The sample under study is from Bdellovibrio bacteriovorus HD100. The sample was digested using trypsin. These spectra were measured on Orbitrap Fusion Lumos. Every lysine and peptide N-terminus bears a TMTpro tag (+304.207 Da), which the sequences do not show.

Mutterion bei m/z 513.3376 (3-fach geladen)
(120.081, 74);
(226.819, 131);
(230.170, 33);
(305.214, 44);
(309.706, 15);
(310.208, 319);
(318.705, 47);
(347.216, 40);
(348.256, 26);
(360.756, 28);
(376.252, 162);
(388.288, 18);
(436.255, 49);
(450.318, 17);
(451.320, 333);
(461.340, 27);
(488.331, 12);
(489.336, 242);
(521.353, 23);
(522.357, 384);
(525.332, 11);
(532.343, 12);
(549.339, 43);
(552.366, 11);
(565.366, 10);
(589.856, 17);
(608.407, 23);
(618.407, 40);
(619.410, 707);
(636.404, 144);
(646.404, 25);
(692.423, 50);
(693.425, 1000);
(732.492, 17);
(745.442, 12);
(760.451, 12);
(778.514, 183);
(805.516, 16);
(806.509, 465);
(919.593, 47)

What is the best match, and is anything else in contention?
1) ALFGIIPAK (confidence 99%)

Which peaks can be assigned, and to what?
451.320 y1, 522.357 y2, 619.410 y3, 310.208 y3²⁺, 732.492 y4, 525.332 y7²⁺, 376.252 b1, 489.336 b2, 636.404 b3, 693.425 b4, 806.509 b5, 919.593 b6, 348.256 a1, 461.340 a2, 608.407 a3, 778.514 a5, 120.081 Imm-F, 305.214 whole tag

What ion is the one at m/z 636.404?
m/z: 636.404 | Ion: b3 | Description: the first 3 residues (ALF), charge 1+

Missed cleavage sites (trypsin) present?
No missed cleavages.

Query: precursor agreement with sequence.
By calculation the m/z is 513.3369, which means an error of +1.4 ppm.